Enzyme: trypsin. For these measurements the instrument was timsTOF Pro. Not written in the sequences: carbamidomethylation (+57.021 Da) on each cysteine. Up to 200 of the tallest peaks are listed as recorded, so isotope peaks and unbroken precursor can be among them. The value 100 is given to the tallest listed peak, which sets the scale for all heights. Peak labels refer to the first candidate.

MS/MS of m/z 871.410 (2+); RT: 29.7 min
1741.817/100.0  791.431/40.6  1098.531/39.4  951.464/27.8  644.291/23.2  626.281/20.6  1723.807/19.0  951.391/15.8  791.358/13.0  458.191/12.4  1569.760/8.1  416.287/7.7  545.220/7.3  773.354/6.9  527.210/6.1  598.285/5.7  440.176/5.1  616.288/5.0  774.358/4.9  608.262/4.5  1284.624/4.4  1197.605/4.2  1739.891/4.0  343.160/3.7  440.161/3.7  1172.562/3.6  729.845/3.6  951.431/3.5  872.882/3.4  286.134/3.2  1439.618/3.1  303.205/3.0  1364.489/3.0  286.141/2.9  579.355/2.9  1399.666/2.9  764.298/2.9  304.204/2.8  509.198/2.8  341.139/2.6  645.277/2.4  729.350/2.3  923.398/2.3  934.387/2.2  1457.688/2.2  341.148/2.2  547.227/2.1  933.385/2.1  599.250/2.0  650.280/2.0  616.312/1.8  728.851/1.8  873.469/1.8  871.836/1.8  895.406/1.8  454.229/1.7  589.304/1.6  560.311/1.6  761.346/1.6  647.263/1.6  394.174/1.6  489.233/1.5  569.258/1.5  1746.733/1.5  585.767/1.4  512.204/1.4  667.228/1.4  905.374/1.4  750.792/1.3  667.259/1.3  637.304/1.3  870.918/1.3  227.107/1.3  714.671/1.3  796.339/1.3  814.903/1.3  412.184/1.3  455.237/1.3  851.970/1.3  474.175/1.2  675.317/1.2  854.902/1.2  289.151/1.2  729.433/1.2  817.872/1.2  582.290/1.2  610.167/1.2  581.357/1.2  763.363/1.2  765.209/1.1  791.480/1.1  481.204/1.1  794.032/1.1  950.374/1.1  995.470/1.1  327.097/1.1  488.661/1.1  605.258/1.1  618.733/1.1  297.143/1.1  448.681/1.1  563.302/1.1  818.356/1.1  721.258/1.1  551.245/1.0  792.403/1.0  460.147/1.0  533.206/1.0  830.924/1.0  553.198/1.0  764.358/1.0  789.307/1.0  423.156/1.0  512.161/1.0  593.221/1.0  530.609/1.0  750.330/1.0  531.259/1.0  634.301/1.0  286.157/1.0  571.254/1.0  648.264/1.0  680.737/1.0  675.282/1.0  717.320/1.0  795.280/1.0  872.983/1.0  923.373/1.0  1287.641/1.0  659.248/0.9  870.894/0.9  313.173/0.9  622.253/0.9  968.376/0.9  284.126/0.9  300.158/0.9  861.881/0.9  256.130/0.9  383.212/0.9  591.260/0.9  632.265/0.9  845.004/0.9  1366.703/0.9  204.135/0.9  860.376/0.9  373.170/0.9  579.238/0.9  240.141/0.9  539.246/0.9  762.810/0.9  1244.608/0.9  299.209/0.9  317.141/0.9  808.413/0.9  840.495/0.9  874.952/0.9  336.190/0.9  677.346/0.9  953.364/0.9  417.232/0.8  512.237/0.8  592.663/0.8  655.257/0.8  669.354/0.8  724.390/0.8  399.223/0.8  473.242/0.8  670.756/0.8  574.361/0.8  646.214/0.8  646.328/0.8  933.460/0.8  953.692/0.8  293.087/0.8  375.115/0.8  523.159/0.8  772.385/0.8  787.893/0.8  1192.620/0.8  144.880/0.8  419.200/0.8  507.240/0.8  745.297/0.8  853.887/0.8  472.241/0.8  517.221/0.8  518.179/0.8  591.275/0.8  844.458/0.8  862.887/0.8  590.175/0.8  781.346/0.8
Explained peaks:
| m/z | ion |
|---|---|
| 204.135 | y2 |
| 303.205 | y3 |
| 416.287 | y4 |
| 579.355 | y5 |
| 791.431 | y7 |
| 951.464 | y8 |
| 1098.531 | y9 |
| 1197.605 | y10 |
| 1284.624 | y11 |
| 1399.666 | y12 |
| 728.851 | y13++ |
| 1569.760 | y14 |
| 286.141 | b3 |
| 343.160 | b4 |
| 458.191 | b5 |
| 545.220 | b6 |
| 644.291 | b7 |
| 791.358 | b8 |
| 951.391 | b9 |
| 1439.618 | b13 |
| 677.346 | y6-NH3 |
| 933.460 | y8-H2O |
| 634.301 | y11-NH3++ |
| 440.176 | b5-H2O |
| 527.210 | b6-H2O |
| 626.281 | b7-H2O |
| 773.354 | b8-H2O |
| 933.385 | b9-H2O |
| 763.363 | a8 |
| 923.398 | a9 |
| 1741.817 | prec |
| 373.170 | int. LGN(deam)S |
| 489.233 | int. PDYL |
| 729.350 | y13++ isotope |
| 729.845 | y13++ 2nd isotope |
| 774.358 | b8-H2O isotope |
| 934.387 | b9-H2O isotope |
Peptide call: DGLGN(deam)SVFCPDYLVGK
Conf.: 99%
Intensity explained: 63%
Backbone bonds with an ion: 12 of 15
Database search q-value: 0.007
Precursor neutral mass: 1740.805 Da